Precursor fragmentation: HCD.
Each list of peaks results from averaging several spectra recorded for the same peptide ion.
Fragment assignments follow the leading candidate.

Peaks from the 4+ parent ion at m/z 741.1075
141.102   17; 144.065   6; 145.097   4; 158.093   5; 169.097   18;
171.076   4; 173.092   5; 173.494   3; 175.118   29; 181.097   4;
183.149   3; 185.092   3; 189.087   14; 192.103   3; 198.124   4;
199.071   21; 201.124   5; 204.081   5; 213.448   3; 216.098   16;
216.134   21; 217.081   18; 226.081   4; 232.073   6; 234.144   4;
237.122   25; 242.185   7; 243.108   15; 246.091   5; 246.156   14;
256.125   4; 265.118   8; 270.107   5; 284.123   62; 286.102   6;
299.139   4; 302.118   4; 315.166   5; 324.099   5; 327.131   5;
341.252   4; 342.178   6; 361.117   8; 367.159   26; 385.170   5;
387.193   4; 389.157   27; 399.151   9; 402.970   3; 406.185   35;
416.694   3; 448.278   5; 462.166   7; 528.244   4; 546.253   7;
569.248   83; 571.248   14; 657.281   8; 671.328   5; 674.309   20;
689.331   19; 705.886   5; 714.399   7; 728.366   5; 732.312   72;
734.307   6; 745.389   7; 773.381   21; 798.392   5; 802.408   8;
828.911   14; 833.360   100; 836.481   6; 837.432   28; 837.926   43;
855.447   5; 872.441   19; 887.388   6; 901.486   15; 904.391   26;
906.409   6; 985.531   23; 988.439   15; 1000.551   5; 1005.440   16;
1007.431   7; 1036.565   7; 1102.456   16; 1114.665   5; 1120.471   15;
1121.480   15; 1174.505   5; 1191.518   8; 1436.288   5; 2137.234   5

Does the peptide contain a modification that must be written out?
Yes. What should be reported: carbamidomethylation on C24.

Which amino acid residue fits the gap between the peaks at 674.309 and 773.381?
A difference of 99.072 is observed; it matches valine (V), residue mass 99.068.

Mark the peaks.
{"y6": 833.360, "y4": 569.248, "y5": 732.312, "internal-DPA": 284.123, "b15(2+) iso1": 837.926, "y3": 406.185, "y1": 175.118, "b15(2+)": 837.432, "y3-NH3": 389.157, "y7": 904.391, "b9": 985.531, "b7": 773.381, "internal-SK": 216.134, "b2-H2O": 199.071, "b6": 674.309, "b8": 872.441, "internal-PA": 169.097, "b2": 217.081, "internal-PA-CO": 141.102, "y9-H2O": 1102.456, "y8": 1005.440, "internal-TN": 216.098, "y9 iso1": 1121.480, "y9": 1120.471, "internal-NQ": 243.108, "a2": 189.087, "y2": 246.156, "b15-NH3(2+)": 828.911, "internal-DPAD": 399.151, "y10": 1191.518, "b6-NH3": 657.281, "b5-NH3(2+)": 265.118, "internal-NMD": 361.117, "b5": 546.253, "internal-LK": 242.185, "b13(2+)": 714.399, "a7": 745.389, "internal-TNMD": 462.166, "internal-NQV": 342.178, "b3-H2O": 286.102, "internal-C[+57.0215]A": 232.073, "internal-VTN": 315.166, "b22(3+)": 798.392, "internal-TA": 173.092, "internal-PADT": 385.170, "internal-VT": 201.124, "internal-C[+57.0215]A-CO": 204.081, "internal-NM": 246.091, "b13-NH3(2+)": 705.886, "y1-NH3": 158.093, "internal-YC[+57.0215]": 324.099, "internal-YY": 327.131, "b5-H2O": 528.244, "internal-TA-CO": 145.097, "internal-SK-H2O": 198.124, "internal-YY-CO": 299.139, "b7(2+)": 387.193, "internal-VLK": 341.252}

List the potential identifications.
DTSKNQVVLKVTNMDPADTATYYC[+57.0215]AR
Probability correct: 0.99

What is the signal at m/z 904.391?
It is y7 at m/z 904.391: the last 7 residues (ATYYCAR), charge 1+.